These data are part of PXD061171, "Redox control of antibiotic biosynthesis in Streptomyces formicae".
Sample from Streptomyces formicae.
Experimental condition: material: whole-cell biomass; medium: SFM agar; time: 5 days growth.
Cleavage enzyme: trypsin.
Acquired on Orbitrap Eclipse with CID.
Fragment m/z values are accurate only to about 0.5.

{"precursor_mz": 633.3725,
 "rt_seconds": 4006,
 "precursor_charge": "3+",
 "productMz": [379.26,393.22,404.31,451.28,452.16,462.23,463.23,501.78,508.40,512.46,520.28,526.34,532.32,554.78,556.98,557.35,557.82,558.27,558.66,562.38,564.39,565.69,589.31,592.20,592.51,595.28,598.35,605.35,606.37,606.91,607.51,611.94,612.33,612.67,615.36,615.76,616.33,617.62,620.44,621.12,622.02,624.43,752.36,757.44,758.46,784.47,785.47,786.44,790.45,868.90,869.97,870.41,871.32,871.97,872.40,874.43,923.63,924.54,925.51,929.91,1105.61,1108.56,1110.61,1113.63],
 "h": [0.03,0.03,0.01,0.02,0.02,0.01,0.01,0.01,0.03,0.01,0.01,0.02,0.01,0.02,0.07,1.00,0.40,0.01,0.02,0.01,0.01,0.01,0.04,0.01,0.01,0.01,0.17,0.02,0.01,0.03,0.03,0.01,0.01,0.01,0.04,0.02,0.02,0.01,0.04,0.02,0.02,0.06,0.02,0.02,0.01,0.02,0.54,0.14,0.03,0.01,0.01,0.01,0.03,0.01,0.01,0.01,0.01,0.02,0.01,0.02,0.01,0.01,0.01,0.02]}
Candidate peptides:
1. [TMTpro]-FHPVPPEPELK[TMTpro], 99%
Modified residues: a TMTpro tag on the N-terminus and a TMTpro tag on K11; Chemical formula: C78[13C]14H142N16[15N]4O22; Calculated monoisotopic mass: 1897.0959 Da; Backbone bonds with an ion: 6 of 10; Source protein: D-inositol 3-phosphate glycosyltransferase (KY5_0165c, A0A291Q0Y9); Neutral mass: 1897.096 Da
Annotated peaks: b4^2 (393.22), y1 (451.28), b1 (452.16), y7^2 (557.35), b2 (589.31), y8-NH3^2 or y8-H2O^2 (598.35), y8^2 (606.91), b4 (785.47), b4 M+1 (786.44), y4 (790.45), y7 (1113.63)